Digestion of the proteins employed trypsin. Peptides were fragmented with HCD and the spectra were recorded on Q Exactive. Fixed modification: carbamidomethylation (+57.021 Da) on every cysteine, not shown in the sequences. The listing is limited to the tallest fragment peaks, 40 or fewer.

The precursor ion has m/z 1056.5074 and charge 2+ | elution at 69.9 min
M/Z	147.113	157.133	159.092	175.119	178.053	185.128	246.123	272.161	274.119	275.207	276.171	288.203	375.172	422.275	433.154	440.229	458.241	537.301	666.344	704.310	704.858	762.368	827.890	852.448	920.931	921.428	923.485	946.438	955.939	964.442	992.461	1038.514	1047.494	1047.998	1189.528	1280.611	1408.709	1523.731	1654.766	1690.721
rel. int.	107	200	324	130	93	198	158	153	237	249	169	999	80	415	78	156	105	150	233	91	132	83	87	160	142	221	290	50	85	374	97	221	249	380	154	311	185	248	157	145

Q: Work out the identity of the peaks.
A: 147.113 is y1, 275.207 is y2, 422.275 is y3, 537.301 is y4, 666.344 is y5, 852.448 is y7, 923.485 is y8, 1038.514 is y9, 1280.611 is y11, 1408.709 is y12, 704.858 is y12^2, 1523.731 is y13, 762.368 is y13^2, 1654.766 is y14, 827.890 is y14^2, 920.931 is y15^2, 964.442 is y16^2, 185.128 is b2, 272.161 is b3, 458.241 is b4, 704.310 is b6, 946.438 is b8, 1189.528 is b10, 1690.721 is b15, 955.939 is y16-17^2, 440.229 is b4-18, 157.133 is a2, 1047.494 is parent-18^2, 1047.998 is parent-17^2, 246.123 is int. SW-28, 274.119 is int. SW, 276.171 is int. FK, 375.172 is int. MDK, 433.154 is int. WMD, 159.092 is imm(W), 921.428 is y15^2+i

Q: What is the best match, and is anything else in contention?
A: AISWMDKNQDASVEDFKK
Certainty: firm, 99%

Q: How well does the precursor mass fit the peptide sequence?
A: Calculated m/z: 1056.5070; error: +0.4 ppm.